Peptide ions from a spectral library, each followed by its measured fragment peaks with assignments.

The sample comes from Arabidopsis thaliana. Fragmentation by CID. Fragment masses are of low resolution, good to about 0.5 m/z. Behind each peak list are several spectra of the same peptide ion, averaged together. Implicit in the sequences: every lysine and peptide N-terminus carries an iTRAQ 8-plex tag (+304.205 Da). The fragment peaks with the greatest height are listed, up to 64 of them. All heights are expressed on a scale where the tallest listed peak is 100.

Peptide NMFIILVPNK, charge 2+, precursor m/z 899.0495
- 451.4 21 (y1+)
- 661.7 20
- 662.4 100 (y3+)
- 697.5 21 (b3+)
- 698.4 6 (b3+ 13C)
- 761.4 31 (y4+)
- 762.6 8 (y4+ 13C)
- 811.6 8
- 854.5 6
- 874.7 22 (y5+)
- 879.5 8
- 889.2 24
- 923.5 33 (b5+)
- 924.5 11 (b5+ 13C)
- 987.7 17 (y6+)
- 1037.6 38
- 1038.7 10
- 1103.0 4
- 1135.6 85 (b7+)
- 1136.8 44 (b7+ 13C)
- 1196.1 7
- 1234.0 4
- 1247.6 12 (y8+)
- 1248.7 4 (y8+ 13C)
- 1344.8 3
- 1377.8 3
- 1379.8 7
- 1492.8 21
- 1493.8 26
- 1494.8 7
- 1575.9 5
- 1579.8 9
- 1654.0 2
Assignment confidence: firm, 99%

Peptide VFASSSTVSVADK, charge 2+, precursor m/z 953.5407
- 404.4 38 (b1+)
- 418.5 14
- 451.4 100 (y1+)
- 508.5 19
- 509.5 16
- 551.5 18 (b2+)
- 622.4 25 (b3+)
- 633.5 14
- 637.4 24 (y3+)
- 748.7 13
- 823.5 46 (y5+)
- 865.6 13 (b6-H2O+)
- 872.7 15
- 899.7 21
- 919.7 15
- 920.8 23
- 922.1 18
- 930.9 18
- 933.8 18
- 934.8 19
- 935.6 32
- 936.3 15
- 942.5 56
- 943.2 49
- 944.1 16
- 944.9 13
- 1065.7 40 (b8-H2O+)
- 1066.7 13 (b8-H2O+ 13C)
- 1073.7 19
- 1083.8 28 (b8+)
- 1110.8 15 (y8+)
- 1144.7 16
- 1170.8 16 (b9+)
- 1197.6 18 (y9+)
- 1251.8 30 (b10-H2O+)
- 1252.7 13 (b10-H2O+ 13C)
- 1269.8 18 (b10+)
- 1270.8 19
- 1284.9 20 (y10+)
- 1285.7 19 (y10+ 13C)
- 1340.7 22 (b11+)
- 1355.9 15 (y11+)
- 1356.9 13 (y11+ 13C)
- 1393.9 22
- 1394.9 20
- 1451.9 17
- 1455.4 15
- 1456.0 47 (b12+)
- 1456.9 40 (b12+ 13C)
- 1485.2 18
- 1503.0 53 (y12+)
- 1504.0 27 (y12+ 13C)
- 1598.0 46
- 1599.0 28
- 1600.1 16
- 1601.2 19
- 1602.0 43
- 1603.1 55
- 1604.2 22
- 1683.1 15
- 1684.1 31
- 1686.0 20
- 1688.0 21
- 1762.2 13
Assignment confidence: firm, 99%